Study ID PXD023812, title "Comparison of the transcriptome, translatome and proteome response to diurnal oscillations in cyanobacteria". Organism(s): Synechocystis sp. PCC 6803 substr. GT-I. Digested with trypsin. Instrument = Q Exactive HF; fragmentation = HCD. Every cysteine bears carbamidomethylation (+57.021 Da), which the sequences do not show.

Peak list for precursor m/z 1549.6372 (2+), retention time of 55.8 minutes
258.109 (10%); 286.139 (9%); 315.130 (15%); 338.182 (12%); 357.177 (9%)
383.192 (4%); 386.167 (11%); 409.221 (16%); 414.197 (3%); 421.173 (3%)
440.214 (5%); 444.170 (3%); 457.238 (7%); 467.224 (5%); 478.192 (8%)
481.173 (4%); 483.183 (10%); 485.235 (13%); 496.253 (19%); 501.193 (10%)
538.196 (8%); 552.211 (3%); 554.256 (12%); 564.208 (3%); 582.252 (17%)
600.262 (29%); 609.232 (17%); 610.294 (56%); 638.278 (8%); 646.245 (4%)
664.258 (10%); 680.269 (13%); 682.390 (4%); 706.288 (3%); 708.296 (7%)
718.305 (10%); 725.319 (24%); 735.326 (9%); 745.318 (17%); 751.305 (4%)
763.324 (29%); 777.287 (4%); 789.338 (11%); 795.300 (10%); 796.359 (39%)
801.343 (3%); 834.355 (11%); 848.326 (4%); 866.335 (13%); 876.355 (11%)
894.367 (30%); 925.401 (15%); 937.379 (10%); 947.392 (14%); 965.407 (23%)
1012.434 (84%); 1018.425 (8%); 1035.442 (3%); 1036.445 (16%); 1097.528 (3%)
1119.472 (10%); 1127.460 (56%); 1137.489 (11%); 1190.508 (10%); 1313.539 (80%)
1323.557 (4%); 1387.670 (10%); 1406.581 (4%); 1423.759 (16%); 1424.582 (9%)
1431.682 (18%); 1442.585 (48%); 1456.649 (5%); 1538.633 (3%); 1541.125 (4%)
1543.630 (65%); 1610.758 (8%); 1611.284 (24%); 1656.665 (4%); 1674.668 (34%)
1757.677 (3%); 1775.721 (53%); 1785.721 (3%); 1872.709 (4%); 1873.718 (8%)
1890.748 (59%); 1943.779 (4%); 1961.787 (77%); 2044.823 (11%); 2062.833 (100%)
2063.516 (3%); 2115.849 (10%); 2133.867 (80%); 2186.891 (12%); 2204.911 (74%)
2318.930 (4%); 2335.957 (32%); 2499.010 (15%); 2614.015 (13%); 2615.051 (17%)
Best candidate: VGEAGADYMAATADTMTEWN[+0.9840]SEADNSAYR [high]
PTMs: deamidation on N20
Theoretical neutral mass: 3097.2553 Da
Matched intensity: 80%
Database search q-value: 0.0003
Organism: Synechocystis sp.
Residues the ladder does not order: V1-E3, Y28-R29
Fragment matches: 258.11 int(GEA), 286.14 b(3)+, 315.13 int(GEAG), 338.18 y(2)+, 357.18 b(4)+, 409.22 y(3)+, 414.20 b(5)+, 457.24 a(6)+, 467.22 b(6)-H2O+, 481.17 int(ADYM), 485.24 b(6)+, 496.25 y(4)+, 582.25 b(7)-H2O+, 600.26 b(7)+, 610.29 y(5)+, 708.30 y(6)-NH3+, 725.32 y(6)+, 735.33 a(8)+, 745.32 b(8)-H2O+, 763.32 b(8)+, 796.36 y(7)+, 876.36 b(9)-H2O+, 894.37 b(9)+, 925.40 y(8)+, 947.39 b(10)-H2O+, 965.41 b(10)+, 1012.43 y(9)+, 1018.43 b(11)-H2O+, 1036.45 b(11)+, 1119.47 b(12)-H2O+, 1127.46 y(10)+, 1137.49 b(12)+, 1190.51 b(13)-H2O+, 1313.54 y(11)+, 1323.56 b(14)+, 1406.58 b(15)-H2O+, 1442.59 y(12)+, 1541.13 parent-NH3++, 1543.63 y(13)+, 1674.67 y(14)+, 1775.72 y(15)+, 1785.72 b(18)+, 1873.72 y(16)-NH3+, 1890.75 y(16)+, 1943.78 y(17)-H2O+, 1961.79 y(17)+, 2044.82 y(18)-H2O+, 2062.83 y(18)+, 2115.85 y(19)-H2O+, 2133.87 y(19)+, 2186.89 y(20)-H2O+, 2204.91 y(20)+, 2318.93 y(21)-NH3+, 2335.96 y(21)+, 2499.01 y(22)+, 2614.02 y(23)+